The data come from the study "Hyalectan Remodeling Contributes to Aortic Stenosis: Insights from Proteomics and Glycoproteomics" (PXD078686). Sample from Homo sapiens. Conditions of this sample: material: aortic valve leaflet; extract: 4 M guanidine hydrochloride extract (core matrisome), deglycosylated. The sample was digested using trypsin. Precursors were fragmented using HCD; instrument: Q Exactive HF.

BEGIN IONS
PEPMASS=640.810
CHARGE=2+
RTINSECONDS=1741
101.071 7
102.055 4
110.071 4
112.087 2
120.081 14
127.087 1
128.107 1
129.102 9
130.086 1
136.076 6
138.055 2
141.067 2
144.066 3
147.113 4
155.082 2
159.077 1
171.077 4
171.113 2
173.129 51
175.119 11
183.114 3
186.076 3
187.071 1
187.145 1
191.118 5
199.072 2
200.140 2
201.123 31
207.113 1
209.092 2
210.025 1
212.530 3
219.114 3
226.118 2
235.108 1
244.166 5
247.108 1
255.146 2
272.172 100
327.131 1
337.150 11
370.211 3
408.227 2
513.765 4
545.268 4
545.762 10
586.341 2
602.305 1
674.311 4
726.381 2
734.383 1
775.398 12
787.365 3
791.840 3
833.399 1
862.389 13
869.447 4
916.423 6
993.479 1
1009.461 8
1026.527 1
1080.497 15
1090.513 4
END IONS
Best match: TVAFSTESADPR (confidence 99%)
Modifications: none; Molecular formula: C54H85N15O21; Monoisotopic mass: 1279.6044 Da; Explained intensity: 66%; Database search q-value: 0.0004; From protein: Target of Nesh-SH3 (ABI3BP, Q7Z7G0); Protein's organism: Homo sapiens; Precursor neutral mass: 1279.605 Da; Residues whose order the peaks leave open: T1-V2, A3-F4, S5-T6, S8-D10
Fragment ions: 102.055 -> immonium E | 112.087 -> immonium R-NH3 | 120.081 -> immonium F | 141.067 -> int SA-H2O | 159.077 -> int SA | 171.113 -> int VA | 173.129 -> a2 | 175.119 -> y1 | 183.114 -> b2-H2O | 187.071 -> int AD | 191.118 -> int AF-CO | 201.123 -> b2 | 207.113 -> int FS-CO | 219.114 -> int AF | 235.108 -> int FS | 244.166 -> a3 | 255.146 -> y2-NH3 | 272.172 -> y2 | 545.268 -> y5 | 674.311 -> y6 | 862.389 -> y8 | 1080.497 -> y10